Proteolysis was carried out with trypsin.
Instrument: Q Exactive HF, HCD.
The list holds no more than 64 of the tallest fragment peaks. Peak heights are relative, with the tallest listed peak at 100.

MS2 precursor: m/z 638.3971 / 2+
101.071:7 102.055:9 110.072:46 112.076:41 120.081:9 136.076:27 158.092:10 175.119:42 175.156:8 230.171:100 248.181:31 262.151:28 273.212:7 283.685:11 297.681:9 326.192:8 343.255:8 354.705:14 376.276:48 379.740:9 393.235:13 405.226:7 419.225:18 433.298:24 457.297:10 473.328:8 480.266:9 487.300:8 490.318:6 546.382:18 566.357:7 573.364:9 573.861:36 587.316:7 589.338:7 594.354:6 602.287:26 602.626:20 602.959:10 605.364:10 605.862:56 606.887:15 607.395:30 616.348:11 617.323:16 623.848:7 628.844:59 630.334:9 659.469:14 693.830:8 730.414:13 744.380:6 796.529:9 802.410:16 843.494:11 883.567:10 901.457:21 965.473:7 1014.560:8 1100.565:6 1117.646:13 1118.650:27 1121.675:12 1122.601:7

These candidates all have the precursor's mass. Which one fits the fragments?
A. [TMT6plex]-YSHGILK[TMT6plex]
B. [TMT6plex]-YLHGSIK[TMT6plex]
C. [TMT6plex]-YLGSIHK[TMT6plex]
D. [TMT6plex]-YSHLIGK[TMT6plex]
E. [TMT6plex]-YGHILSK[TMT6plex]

D = [TMT6plex]-YSHLIGK[TMT6plex]. Matched b and y ions stand at 7 for A, 3 for B, 3 for C, 11 for D and 4 for E.

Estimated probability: 0.99
Fragment matches: 376.276 = y1 | 433.298 = y2 | 546.382 = y3 | 659.469 = y4 | 796.529 = y5 | 883.567 = y6 | 393.235 = b1 | 480.266 = b2 | 617.323 = b3 | 730.414 = b4 | 843.494 = b5 | 589.338 = a3 | 110.072 = immonium H | 136.076 = immonium Y | 230.171 = whole tag